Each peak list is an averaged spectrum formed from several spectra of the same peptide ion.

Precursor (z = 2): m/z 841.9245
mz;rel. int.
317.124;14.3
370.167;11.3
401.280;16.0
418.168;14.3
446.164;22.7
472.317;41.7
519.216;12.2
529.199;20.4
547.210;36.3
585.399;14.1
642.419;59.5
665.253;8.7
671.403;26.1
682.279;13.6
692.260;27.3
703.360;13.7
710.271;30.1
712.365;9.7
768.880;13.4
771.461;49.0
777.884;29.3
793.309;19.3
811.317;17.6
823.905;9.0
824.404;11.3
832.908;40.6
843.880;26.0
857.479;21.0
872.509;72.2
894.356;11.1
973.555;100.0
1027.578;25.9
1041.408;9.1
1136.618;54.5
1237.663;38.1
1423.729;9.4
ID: GAMGETYTTEGIALIR, 99%
Mods: none
Elemental formula: C72H119N19O25S
Calculated monoisotopic mass: 1681.8345 Da
Share of listed intensity explained: 85%
Backbone bonds with an ion: 12 of 15
Fragment assignments: 317.124 [b4], 401.280 [y3], 418.168 [a5], 446.164 [b5], 472.317 [y4], 519.216 [a6], 529.199 [b6-H2O], 547.210 [b6], 585.399 [y5], 642.419 [y6], 682.279 [a7], 692.260 [b7-H2O], 703.360 [y13-H2O(2+)], 710.271 [b7], 712.365 [y13(2+)], 768.880 [y14-H2O(2+)], 771.461 [y7], 777.884 [y14(2+)], 793.309 [b8-H2O], 811.317 [b8], 832.908 [precursor-H2O(2+)], 872.509 [y8], 894.356 [b9-H2O], 973.555 [y9], 1041.408 [b10], 1136.618 [y10], 1237.663 [y11], 1423.729 [y13]

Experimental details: The sample was taken from Zea mays. Fragmentation used: CID.